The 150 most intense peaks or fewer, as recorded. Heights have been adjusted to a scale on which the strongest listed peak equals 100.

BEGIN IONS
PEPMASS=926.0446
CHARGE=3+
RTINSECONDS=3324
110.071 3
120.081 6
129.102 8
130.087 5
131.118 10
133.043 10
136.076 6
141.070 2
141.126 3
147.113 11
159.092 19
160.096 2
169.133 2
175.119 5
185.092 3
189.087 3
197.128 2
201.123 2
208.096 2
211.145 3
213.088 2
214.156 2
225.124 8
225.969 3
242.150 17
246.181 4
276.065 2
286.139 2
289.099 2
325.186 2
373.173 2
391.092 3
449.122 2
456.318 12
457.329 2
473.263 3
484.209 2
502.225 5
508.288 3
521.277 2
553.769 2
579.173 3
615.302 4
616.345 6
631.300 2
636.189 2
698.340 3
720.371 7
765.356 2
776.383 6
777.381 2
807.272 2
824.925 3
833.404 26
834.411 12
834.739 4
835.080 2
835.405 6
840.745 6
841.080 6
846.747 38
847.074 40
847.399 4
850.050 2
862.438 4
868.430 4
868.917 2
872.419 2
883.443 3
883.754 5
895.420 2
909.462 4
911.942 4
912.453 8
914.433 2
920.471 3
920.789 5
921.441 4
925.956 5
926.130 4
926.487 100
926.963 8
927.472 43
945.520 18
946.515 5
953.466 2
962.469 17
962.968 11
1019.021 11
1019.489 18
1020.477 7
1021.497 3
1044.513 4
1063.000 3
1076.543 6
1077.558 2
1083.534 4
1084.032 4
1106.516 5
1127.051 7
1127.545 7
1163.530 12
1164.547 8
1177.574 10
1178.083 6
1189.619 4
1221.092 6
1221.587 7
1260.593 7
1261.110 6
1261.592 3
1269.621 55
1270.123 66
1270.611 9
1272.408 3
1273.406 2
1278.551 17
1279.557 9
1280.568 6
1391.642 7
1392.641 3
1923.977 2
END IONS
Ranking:
  STC[+57.0215]DDGSTC[+57.0215]C[+57.0215]QLLDGSWGC[+57.0215]C[+57.0215]PLVK	firm
Modified residues: carbamidomethylation on C3, carbamidomethylation on C9, carbamidomethylation on C10, carbamidomethylation on C19 and carbamidomethylation on C20; Calculated monoisotopic mass: 2775.1067 Da; Error: +1.9 ppm; Backbone bonds with an ion: 15 of 23; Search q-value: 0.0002; Protein: Putative granulins-like (SMAX5B_020588, A0A2U9CNI5); Residues: 111-134; Protein's organism: Scophthalmus maximus; Neutral mass: 2775.112 Da
Assigned peaks:
- 147.113: y1
- 246.181: y2
- 456.318: y4
- 616.345: y5
- 776.383: y6
- 833.404: y7
- 1019.489: y8
- 1106.516: y9
- 553.769: y9^2
- 1163.530: y10
- 1278.551: y11
- 1391.642: y12
- 189.087: b2
- 579.173: b5
- 636.189: b6
- 1272.408: b11
- 129.102: y1-18
- 130.087: y1-17
- 286.139: internal LDG
- 373.173: internal LDGS
- 391.092: internal C[+57.0215]DD
- 133.043: imm(C(cam))
- 159.092: imm(W)
- 160.096: imm(W) iso1
- 777.381: y6 iso1
- 834.411: y7 iso1
- 1273.406: b11 iso1
- 1279.557: y11 iso1
- 1280.568: y11 iso2
- 1392.641: y12 iso1

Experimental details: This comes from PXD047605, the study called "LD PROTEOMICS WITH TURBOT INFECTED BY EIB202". Species sampled: Scophthalmus maximus. Experimental condition: material: liver lipid droplets; time: 48 hours post-injection; treatment: PBS injection (control). The enzyme used for digestion was trypsin. These are HCD spectra acquired on Q Exactive HF.